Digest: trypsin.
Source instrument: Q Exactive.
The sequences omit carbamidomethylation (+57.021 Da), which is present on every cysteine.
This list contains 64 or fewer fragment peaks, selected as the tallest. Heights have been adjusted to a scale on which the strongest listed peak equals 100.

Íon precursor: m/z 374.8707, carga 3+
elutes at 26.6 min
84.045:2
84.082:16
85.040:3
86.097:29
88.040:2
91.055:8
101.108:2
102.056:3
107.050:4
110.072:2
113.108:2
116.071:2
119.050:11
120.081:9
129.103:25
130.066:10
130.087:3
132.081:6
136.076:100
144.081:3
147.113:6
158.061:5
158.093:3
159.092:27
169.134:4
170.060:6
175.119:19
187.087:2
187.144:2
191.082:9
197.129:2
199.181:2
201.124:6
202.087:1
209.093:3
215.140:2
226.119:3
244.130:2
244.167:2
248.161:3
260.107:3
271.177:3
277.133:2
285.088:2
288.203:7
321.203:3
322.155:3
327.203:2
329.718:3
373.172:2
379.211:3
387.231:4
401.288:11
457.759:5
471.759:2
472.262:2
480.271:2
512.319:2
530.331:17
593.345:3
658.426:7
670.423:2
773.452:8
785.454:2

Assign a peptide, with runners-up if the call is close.
YWDKELLR
Posterior probability: 99%
Alternative assignments: -

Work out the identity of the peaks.
84.045 imm(E-H2O), 84.082 imm(K-NH3), 86.097 imm(L/I), 88.040 imm(D), 101.108 imm(K), 102.056 imm(E), 136.076 imm(Y), 158.093 y1-NH3, 159.092 imm(W), 175.119 y1, 244.130 internal DK, 271.177 y2-NH3, 288.203 y2, 321.203 y5-NH3(2+), 322.155 a2, 329.718 y5(2+), 373.172 internal DKE, 387.231 y6(2+), 401.288 y3, 471.759 y7-NH3(2+), 480.271 y7(2+), 512.319 y4-H2O, 530.331 y4, 658.426 y5, 773.452 y6

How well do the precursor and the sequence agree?
With a calculated m/z of 374.8696, the error comes to +3.0 ppm.